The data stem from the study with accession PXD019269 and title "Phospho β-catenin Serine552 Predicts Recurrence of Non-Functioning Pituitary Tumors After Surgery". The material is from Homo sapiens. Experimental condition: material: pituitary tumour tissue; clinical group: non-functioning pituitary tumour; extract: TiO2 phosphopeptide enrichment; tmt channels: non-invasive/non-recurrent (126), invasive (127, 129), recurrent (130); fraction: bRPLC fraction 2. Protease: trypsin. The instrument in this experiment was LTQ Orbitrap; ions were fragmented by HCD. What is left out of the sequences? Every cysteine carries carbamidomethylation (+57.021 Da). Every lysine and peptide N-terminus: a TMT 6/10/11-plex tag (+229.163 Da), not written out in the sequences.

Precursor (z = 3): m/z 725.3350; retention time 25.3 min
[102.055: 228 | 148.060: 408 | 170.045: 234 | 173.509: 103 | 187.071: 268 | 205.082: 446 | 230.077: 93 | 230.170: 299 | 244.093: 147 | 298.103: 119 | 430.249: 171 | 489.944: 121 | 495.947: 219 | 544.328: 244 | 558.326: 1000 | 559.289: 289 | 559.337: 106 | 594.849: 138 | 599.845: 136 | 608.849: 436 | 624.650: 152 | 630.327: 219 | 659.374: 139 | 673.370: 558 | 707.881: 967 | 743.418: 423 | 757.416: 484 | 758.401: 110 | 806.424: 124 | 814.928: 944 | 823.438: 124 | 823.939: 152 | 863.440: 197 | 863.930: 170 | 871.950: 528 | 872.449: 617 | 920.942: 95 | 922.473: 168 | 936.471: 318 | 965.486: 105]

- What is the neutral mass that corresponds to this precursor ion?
  From (m/z − 1.00728) × 3 we get 2172.983 Da.

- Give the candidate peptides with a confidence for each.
  AEEAQKTES[Phospho]VDNEGE (confident, 98%)

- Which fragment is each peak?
  b6++ = 558.326, b9-H3PO4++ = 707.881, b11-H3PO4++ = 814.928, b12-H3PO4++ isotope = 872.449, b8++ = 673.370, b12-H3PO4++ = 871.950, b10-H3PO4++ = 757.416, y2+ = 205.082, b7++ = 608.849, y1+ = 148.060, b13-H3PO4++ = 936.471, whole tag = 230.170, b3+ = 559.289, y2-H2O+ = 187.071, imm E = 102.055, b4+ = 630.327, b2+ = 430.249, internal NE = 244.093, b7-H2O++ = 599.845, b12++ = 920.942, internal DN = 230.077

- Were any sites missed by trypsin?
  The sequence shows 1: after K6.

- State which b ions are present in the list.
  b2, b3, b4, b6, b7, b8 and b12.

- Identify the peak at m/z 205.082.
  The ion y2+ gives the peak at m/z 205.082; it corresponds to the last 2 residues (GE), charge 1+.

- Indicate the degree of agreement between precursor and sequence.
  The theoretical m/z is 725.3349, which gives an error of +0.1 ppm.